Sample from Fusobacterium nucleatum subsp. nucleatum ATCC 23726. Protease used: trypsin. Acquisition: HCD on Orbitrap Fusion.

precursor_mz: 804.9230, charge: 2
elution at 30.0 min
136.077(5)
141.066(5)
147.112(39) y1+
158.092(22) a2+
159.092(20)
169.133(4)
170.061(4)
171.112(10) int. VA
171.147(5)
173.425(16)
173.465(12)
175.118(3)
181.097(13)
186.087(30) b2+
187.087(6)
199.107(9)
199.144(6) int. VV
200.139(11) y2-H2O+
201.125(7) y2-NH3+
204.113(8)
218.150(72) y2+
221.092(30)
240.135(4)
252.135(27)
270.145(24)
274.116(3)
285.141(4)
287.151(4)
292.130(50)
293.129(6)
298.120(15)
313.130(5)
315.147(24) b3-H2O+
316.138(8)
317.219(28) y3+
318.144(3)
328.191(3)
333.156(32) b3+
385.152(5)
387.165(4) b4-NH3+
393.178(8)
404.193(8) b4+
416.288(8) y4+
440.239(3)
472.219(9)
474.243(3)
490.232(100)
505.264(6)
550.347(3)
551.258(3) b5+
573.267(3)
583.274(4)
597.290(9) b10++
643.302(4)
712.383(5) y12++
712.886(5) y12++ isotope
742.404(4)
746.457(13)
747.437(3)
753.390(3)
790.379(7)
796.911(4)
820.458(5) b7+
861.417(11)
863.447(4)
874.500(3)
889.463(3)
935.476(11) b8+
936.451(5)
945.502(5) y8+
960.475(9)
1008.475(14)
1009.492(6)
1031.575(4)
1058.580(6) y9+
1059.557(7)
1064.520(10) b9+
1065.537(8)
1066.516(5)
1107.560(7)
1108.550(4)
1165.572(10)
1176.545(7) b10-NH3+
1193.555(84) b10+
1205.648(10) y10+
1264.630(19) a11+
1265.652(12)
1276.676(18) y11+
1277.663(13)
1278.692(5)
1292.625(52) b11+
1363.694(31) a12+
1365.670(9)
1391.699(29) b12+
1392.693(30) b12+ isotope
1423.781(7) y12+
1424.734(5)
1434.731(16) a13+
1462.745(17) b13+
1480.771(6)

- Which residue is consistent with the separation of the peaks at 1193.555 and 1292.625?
  A gap of 99.070 fits valine (V), residue mass 99.068.

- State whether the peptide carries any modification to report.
  None.

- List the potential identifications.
  1. NAFAFLRDEEVVAK [99%]

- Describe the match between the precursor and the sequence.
  The expected m/z is 804.9227, making the error +0.4 ppm.

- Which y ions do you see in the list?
  y1, y2, y3, y4, y8, y9, y10, y11 and y12.

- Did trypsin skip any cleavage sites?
  1: after R7.

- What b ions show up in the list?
  b2, b3, b4, b5, b7, b8, b9, b10, b11, b12 and b13.